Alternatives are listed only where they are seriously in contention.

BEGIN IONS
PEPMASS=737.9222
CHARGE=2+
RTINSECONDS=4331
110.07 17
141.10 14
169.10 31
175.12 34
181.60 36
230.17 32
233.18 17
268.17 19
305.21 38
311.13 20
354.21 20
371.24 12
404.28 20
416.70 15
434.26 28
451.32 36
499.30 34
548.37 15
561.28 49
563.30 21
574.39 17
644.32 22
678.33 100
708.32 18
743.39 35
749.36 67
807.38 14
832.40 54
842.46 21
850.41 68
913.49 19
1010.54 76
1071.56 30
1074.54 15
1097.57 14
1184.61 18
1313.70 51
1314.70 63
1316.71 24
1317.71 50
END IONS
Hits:
- (+304.21)-VGLIC(+57.02)EGAPVR (90%)
Monoisotopic mass: 1473.8298 Da; Intensity explained: 16%; Bond coverage: 5 of 10; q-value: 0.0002; Protein: Aminomethyltransferase, mitochondrial (Amt, Q8CFA2); Species: Mus musculus; Order not fixed by the main ion series: G2-L3, I4-E6, G7-A8, P9-V10
Peak labels:
175.12: y1+
305.21: cleaved tag
354.21: y3-NH3+
371.24: y3+
404.28: b1+
499.30: y5+
574.39: b3+
1071.56: y10+

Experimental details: Source species: Mus musculus. Sample details: material: liver; mixed channels: liver from 8 mouse strains (129S1/SvImJ, A/J, C57BL/6J, CAST/EiJ, NOD/ShiLtJ, NZO/HlLtJ, PWK/PhJ, WSB/EiJ). Protease for the digest: trypsin. Instrument used: Orbitrap Eclipse. Fragmentation used: HCD.